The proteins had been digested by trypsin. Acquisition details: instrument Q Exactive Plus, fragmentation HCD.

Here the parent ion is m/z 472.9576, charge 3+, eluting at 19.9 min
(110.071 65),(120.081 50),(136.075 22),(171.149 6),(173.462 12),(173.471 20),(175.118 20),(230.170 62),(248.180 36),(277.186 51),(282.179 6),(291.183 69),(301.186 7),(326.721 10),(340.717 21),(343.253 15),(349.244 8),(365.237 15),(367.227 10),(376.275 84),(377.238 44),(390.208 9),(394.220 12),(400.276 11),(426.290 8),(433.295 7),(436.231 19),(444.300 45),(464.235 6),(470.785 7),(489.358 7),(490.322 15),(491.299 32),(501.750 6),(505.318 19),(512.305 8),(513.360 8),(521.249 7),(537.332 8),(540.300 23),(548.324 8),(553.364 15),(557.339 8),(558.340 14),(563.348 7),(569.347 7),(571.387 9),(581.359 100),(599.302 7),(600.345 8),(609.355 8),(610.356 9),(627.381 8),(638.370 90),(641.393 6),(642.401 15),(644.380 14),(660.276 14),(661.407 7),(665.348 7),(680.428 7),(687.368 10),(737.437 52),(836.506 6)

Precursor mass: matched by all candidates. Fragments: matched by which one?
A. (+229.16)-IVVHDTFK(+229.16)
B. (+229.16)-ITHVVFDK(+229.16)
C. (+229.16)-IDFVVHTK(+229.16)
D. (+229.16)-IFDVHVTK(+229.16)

Option B.

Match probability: 99%
Peak identities: y1 at 376.275 | y2 at 491.299 | y3 at 638.370 | y4 at 737.437 | y5 at 836.506 | b1 at 343.253 | b2 at 444.300 | b3 at 581.359 | b3²⁺ at 291.183 | b4 at 680.428 | b4²⁺ at 340.717 | b2-H2O at 426.290 | b3-H2O at 563.348 | b3-H2O²⁺ at 282.179 | a3 at 553.364 | Imm-H at 110.071 | Imm-F at 120.081 | tag ion at 230.170